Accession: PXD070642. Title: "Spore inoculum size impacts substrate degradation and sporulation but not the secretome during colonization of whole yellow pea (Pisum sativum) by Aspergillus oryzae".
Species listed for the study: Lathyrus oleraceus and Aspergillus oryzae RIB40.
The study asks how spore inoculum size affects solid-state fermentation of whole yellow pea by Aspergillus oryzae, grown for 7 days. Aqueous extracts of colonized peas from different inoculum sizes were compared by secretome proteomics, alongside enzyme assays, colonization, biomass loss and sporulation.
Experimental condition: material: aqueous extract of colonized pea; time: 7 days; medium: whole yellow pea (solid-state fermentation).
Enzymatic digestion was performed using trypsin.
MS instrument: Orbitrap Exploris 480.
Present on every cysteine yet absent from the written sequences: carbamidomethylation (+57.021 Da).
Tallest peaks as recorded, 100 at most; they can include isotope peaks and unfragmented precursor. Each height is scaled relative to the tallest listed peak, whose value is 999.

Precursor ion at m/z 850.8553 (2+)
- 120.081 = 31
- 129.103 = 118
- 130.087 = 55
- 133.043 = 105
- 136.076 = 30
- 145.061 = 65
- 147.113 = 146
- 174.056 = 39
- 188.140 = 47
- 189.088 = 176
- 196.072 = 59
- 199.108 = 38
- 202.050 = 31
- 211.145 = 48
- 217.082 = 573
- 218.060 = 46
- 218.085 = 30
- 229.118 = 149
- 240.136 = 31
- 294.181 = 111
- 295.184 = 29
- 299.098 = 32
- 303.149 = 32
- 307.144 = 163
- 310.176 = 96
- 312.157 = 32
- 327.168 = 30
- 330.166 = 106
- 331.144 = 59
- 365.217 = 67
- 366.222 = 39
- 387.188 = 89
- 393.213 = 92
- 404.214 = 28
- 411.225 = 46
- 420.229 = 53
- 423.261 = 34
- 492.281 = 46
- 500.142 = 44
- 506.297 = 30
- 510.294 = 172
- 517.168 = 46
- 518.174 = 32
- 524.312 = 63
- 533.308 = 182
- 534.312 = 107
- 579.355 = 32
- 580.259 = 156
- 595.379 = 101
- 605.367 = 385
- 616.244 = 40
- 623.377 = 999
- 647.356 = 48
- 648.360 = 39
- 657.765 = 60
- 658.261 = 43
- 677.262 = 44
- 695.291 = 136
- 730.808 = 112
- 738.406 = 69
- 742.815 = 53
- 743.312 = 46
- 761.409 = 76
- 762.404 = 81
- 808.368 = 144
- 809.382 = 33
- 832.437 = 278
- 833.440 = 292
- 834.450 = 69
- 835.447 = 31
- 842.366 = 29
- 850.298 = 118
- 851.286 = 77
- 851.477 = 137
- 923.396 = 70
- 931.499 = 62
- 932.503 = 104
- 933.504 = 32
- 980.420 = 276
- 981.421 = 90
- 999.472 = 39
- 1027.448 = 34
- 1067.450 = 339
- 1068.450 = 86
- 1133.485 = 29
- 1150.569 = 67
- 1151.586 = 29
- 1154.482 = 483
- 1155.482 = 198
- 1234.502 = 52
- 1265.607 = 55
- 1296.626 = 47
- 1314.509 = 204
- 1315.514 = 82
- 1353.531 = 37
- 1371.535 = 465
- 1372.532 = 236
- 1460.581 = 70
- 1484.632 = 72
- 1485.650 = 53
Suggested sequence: SELGCSSGDLDCLCK
ID confidence: fairly high, 90%
Other candidates: n/a
Modifications: only the fixed ones
Elemental formula: C65H109N19O28S3
Monoisotopic mass: 1699.6852 Da
Error: +6.4 ppm
Matched intensity: 49%
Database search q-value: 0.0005
Protein's organism: Aspergillus oryzae
Order taken from the database: S1-E2
Assignments: 129.103 y1-H2O+, 130.087 y1-NH3+, 133.043 C(cam) immonium, 145.061 int. SG, 147.113 y1+, 189.088 a2+, 217.082 b2+, 218.060 int. GC, 218.085 b2+ iso1, 229.118 int. DL, 307.144 y2+, 312.157 b3-H2O+, 330.166 b3+, 331.144 int. LGC, 387.188 b4+, 420.229 y3+, 580.259 y4+, 616.244 b6-H2O+, 657.765 y11++, 677.262 y12-H2O++, 695.291 y5+, 742.815 y13++, 743.312 y13++ iso1, 808.368 y6+, 923.396 y7+, 980.420 y8+, 981.421 y8+ iso1, 1067.450 y9+, 1068.450 y9+ iso1, 1154.482 y10+, 1155.482 y10+ iso1, 1314.509 y11+, 1315.514 y11+ iso1, 1353.531 y12-H2O+, 1371.535 y12+, 1372.532 y12+ iso1, 1484.632 y13+